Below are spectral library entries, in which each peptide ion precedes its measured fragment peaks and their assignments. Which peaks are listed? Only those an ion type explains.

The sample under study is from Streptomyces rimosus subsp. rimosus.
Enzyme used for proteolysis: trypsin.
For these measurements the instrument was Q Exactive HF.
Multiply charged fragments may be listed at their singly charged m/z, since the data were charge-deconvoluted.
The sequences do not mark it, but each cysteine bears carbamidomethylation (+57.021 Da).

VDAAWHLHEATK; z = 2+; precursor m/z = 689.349
102.055 5 E immonium
110.072 42 H immonium
129.103 54 y1-H2O
130.087 24 y1-NH3
147.113 44 y1
159.092 100 W immonium
173.091 5 int. AT
187.071 6 int. DA
187.108 13 a2
215.103 49 b2
230.150 6 y2-H2O
248.161 23 y2
258.109 12 int. DAA
258.145 32 a3
286.140 64 b3
319.199 25 y3
329.182 10 a4
341.182 5 y6-NH3++
357.176 16 b4
380.194 7 int. LHE
430.230 8 y4-H2O
448.240 17 y4
466.222 7 int. AAWH
502.753 4 y8-NH3++
515.258 7 a5
517.252 7 int. HLHE
543.255 35 b5
546.781 6 y9++
585.301 45 y5
639.811 12 y11++
652.318 7 a6
680.316 21 b6
698.385 40 y6
817.425 4 y7-H2O
835.444 77 y7
930.454 6 b8
1021.523 52 y8
1059.502 12 b9
1163.596 28 y10
Confidence in the match: 0.99

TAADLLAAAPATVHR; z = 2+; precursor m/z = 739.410
110.072 15 H immonium
141.102 4 int. AP-CO
145.098 8 a2
155.082 3 b2-H2O
157.134 4 int. LA-CO
169.098 8 int. AP
173.093 22 b2
173.129 6 int. TV-CO
175.120 28 y1
185.129 3 int. LA
201.124 5 int. TV
226.119 4 b3-H2O
227.177 2 int. LL
229.119 5 int. DL
244.130 8 b3
258.109 8 int. AAD
295.152 3 y2-NH3
300.157 6 int. ADL
312.183 3 y2
327.203 3 int. LAAA
341.146 8 b4-H2O
359.157 26 b4
371.193 5 int. AADL
413.239 3 int. ADLL
444.247 8 a5
472.242 15 b5
567.316 8 b6-H2O
585.323 3 b6
638.351 3 b7-H2O
656.361 3 b7
680.386 63 y6
709.383 2 b8-H2O
727.396 3 b8
730.407 3 prec-H2O++
751.423 41 y7
822.461 67 y8
893.497 100 y9
1006.581 48 y10
1119.677 8 y11
Confidence in the match: 0.99

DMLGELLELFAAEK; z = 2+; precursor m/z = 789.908
120.081 14 F immonium
129.103 8 y1-H2O
130.087 6 y1-NH3
143.118 6 int. LG-CO
147.113 12 y1
159.076 3 int. GE-CO
171.113 15 int. LG
173.091 2 int. AE-CO
187.072 9 int. GE
199.181 4 int. LL-CO
201.086 4 int. AE
215.139 5 int. EL-CO
217.137 6 int. ML-CO
219.080 97 a2
219.111 5 int. FA
227.176 5 int. LL
229.063 3 b2-H2O
243.135 13 int. EL
245.131 4 int. ML
247.075 100 b2
258.145 12 y2-H2O
276.156 8 y2
300.156 33 int. LGE
332.196 3 int. LFA
342.146 3 b3-H2O
347.193 21 y3
356.217 15 int. ELL
360.159 16 b3
390.201 3 int. ELF
413.240 12 int. LGEL
417.179 9 b4
418.231 33 y4
461.241 4 int. ELFA
469.301 2 int. LLEL
518.228 3 a5
546.225 12 b5
565.300 38 y5
631.315 3 a6
659.311 6 b6
678.384 32 y6
807.426 44 y7
901.429 2 b8
920.511 58 y8
1033.595 43 y9
1162.636 14 y10
1219.660 64 y11
1332.740 14 y12
Confidence in the match: 0.99

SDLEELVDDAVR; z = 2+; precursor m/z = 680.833
102.056 6 E immonium
112.087 1 R-NH3 immonium
158.094 3 y1-NH3
175.072 9 a2
175.120 28 y1
185.165 2 int. LV-CO
187.072 1 int. DA
201.124 7 int. DL-CO
203.067 29 b2
213.161 1 int. LV
215.140 15 int. LE-CO
225.124 1 int. LE-H2O
229.119 7 int. DL
231.098 2 int. EE-CO
241.083 5 int. EE-H2O
243.135 33 int. LE
257.162 4 y2-NH3
259.093 13 int. EE
274.188 5 y2
288.157 7 a3
298.141 6 b3-H2O
316.151 34 b3
328.196 2 y3-NH3
345.226 41 y3
354.165 8 int. LEE-H2O
358.163 4 int. DLE
372.178 20 int. LEE
401.168 5 int. VDDA
417.200 5 a4
427.184 8 b4-H2O
443.223 3 y4-NH3
445.195 15 b4
460.252 41 y4
471.247 1 int. EELV
485.263 2 int. LEEL
487.206 3 int. DLEE
546.246 2 a5
556.226 5 b5-H2O
558.257 4 y5-NH3
574.238 8 b5
575.281 61 y5
669.309 2 b6-H2O
674.349 93 y6
687.319 3 b6
787.433 86 y7
898.464 17 y8-H2O
916.476 100 y8
1027.510 14 y9-H2O
1045.519 63 y9
1158.605 9 y10
Confidence in the match: 0.99